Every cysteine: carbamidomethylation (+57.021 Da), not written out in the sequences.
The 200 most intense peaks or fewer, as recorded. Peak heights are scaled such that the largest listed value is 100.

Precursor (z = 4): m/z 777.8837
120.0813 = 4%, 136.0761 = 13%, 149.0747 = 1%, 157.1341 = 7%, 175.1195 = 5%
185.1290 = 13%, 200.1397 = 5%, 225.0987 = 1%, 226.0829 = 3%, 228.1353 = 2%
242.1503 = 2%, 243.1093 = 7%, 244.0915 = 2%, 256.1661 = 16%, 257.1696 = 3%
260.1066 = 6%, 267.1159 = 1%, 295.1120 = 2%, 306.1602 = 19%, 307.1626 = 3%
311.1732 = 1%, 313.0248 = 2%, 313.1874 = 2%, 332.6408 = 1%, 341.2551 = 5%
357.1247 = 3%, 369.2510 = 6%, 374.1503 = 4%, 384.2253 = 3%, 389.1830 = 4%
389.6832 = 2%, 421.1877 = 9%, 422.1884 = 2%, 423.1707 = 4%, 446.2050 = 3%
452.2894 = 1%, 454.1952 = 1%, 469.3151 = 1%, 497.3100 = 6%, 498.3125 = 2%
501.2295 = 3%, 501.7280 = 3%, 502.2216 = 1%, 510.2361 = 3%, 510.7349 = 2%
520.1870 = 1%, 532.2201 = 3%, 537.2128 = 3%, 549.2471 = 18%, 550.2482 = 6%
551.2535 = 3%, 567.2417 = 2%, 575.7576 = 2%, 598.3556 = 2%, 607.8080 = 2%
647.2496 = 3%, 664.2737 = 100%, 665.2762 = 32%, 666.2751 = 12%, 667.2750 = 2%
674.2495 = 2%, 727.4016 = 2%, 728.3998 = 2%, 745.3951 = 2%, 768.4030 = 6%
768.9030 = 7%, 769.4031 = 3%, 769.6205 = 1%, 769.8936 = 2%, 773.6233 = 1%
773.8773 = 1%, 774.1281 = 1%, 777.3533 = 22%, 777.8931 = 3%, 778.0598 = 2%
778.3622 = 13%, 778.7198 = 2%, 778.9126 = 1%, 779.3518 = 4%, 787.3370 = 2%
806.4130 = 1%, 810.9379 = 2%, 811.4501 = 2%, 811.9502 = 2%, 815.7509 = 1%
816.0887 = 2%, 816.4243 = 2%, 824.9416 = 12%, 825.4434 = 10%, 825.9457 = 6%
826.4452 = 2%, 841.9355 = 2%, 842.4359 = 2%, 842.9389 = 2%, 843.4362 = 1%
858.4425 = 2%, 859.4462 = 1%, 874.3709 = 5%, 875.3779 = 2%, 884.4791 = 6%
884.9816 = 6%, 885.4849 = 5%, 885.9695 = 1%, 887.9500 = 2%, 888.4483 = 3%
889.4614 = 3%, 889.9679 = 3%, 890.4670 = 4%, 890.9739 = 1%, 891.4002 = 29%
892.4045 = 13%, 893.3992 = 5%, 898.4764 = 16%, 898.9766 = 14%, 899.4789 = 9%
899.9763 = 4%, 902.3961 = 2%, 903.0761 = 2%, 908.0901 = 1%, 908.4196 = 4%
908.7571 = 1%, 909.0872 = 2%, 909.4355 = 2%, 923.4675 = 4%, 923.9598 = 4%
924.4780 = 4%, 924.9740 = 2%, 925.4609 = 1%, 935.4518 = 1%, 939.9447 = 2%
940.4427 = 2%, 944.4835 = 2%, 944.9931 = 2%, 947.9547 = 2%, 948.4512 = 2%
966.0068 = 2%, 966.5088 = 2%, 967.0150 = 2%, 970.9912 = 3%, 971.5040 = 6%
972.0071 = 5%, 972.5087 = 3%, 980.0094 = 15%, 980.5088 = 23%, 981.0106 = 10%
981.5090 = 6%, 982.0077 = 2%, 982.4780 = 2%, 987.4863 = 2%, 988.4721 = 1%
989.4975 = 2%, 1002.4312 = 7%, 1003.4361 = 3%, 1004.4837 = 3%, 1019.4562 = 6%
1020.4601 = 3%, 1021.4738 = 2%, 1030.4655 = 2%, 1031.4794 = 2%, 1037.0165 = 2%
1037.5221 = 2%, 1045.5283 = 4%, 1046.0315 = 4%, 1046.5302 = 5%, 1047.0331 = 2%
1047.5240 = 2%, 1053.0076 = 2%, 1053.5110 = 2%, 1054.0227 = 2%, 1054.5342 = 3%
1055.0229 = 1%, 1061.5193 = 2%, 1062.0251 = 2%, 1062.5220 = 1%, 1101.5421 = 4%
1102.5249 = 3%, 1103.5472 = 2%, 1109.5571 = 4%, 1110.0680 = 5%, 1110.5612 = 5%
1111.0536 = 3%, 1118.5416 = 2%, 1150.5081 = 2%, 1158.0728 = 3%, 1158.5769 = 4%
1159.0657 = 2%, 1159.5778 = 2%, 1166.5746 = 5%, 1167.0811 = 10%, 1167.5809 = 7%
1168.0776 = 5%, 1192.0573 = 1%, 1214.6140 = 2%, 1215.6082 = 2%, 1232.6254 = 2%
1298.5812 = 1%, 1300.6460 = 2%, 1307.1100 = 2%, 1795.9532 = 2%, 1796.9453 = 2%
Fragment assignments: 175.1195 (y1 +R), 306.1602 (y2 +M), 421.1877 (y3 +D), 549.2471 (y4 +Q), 664.2737 (y5 +D), 332.6408 (y5(2+)), 389.1830 (y6(2+) +I), 891.4002 (y7 +N), 446.2050 (y7(2+)), 1019.4562 (y8 +Q), 510.2361 (y8(2+)), 1150.5081 (y9 +M), 575.7576 (y9(2+)), 947.9547 (y15(2+)), 1061.5193 (y17(2+) +NL), 185.1290 (b2 +LA), 256.1661 (b3 +A), 369.2510 (b4 +L), 497.3100 (b5 +Q), 598.3556 (b6 +T), 727.4016 (b7 +E), 858.4425 (b8 +M), 987.4863 (b9 +E), 1214.6140 (b11 +NL), 768.4030 (b14(2+) +ALH), 824.9416 (b15(2+) +L), 1795.9532 (b16 +F), 898.4764 (b16(2+)), 980.0094 (b17(2+) +Y), 1045.5283 (b18(2+) +M), 1109.5571 (b19(2+) +Q), 1166.5746 (b20(2+) +N), 532.2201 (y4-NH3), 647.2496 (y5-NH3), 874.3709 (y7-NH3), 1002.4312 (y8-NH3), 501.2295 (y8-H2O(2+)), 567.2417 (y9-NH3(2+)), 1053.0076 (y17-NH3(2+)), 971.5040 (b17-NH3(2+)), 1037.0165 (b18-NH3(2+)), 1158.0728 (b20-NH3(2+)), 157.1341 (a2), 341.2551 (a4), 469.3151 (a5), 773.6233 (p-NH3(4+)), 200.1397 (int. NL-CO), 226.0829 (int. EN-H2O), 228.1353 (int. NL), 242.1503 (int. LQ), 243.1093 (int. QN), 244.0915 (int. EN), 260.1066 (int. MQ), 267.1159 (int. YM-CO), 295.1120 (int. YM), 313.1874 (int. ALQ), 374.1503 (int. MQN), 384.2253 (int. AALQ), 423.1707 (int. YMQ), 537.2128 (int. YMQN), 120.0813 (imm F), 136.0761 (imm Y), 257.1696 (b3 iso1), 307.1626 (y2 iso1), 389.6832 (y6(2+) iso1), 422.1884 (y3 iso1), 498.3125 (b5 iso1), 501.7280 (y8-H2O(2+) iso1), 510.7349 (y8(2+) iso1), 550.2482 (y4 iso1), 551.2535 (y4 iso2), 665.2762 (y5 iso1), 666.2751 (y5 iso2), 667.2750 (y5 iso3), 728.3998 (b7 iso1), 768.9030 (b14(2+) iso1), 769.4031 (b14(2+) iso2), 773.8773 (p-NH3(4+) iso1), 774.1281 (p-NH3(4+) iso2), 825.4434 (b15(2+) iso1), 825.9457 (b15(2+) iso2), 826.4452 (b15(2+) iso3), 859.4462 (b8 iso1), 875.3779 (y7-NH3 iso1), 892.4045 (y7 iso1), 898.9766 (b16(2+) iso1), 899.4789 (b16(2+) iso2), 899.9763 (b16(2+) iso3), 948.4512 (y15(2+) iso1), 972.0071 (b17-NH3(2+) iso1), 972.5087 (b17-NH3(2+) iso2), 980.5088 (b17(2+) iso1), 981.0106 (b17(2+) iso2), 981.5090 (b17(2+) iso3), 1003.4361 (y8-NH3 iso1), 1020.4601 (y8 iso1), 1037.5221 (b18-NH3(2+) iso1), 1046.0315 (b18(2+) iso1), 1046.5302 (b18(2+) iso2), 1047.0331 (b18(2+) iso3), 1053.5110 (y17-NH3(2+) iso1), 1062.0251 (y17(2+) iso1), 1062.5220 (y17(2+) iso2), 1110.0680 (b19(2+) iso1), 1110.5612 (b19(2+) iso2), 1111.0536 (b19(2+) iso3), 1158.5769 (b20-NH3(2+) iso1), 1167.0811 (b20(2+) iso1), 1167.5809 (b20(2+) iso2), 1168.0776 (b20(2+) iso3), 1215.6082 (b11 iso1), 1796.9453 (b16 iso1)
Peptide: LAALQTEMENLALHLFYMQNIDQDMR, 99%
Modified residues: none | From protein: Coiled-coil domain-containing protein 40 (CCDC40, Q4G0X9) | Location: 387-412 | Species: Homo sapiens | Order not shown by the fragments: L1-A2, N10-L11, A12-H14

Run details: The sample was prepared from Homo sapiens. The proteins had been digested by trypsin. How were the ions fragmented? By HCD.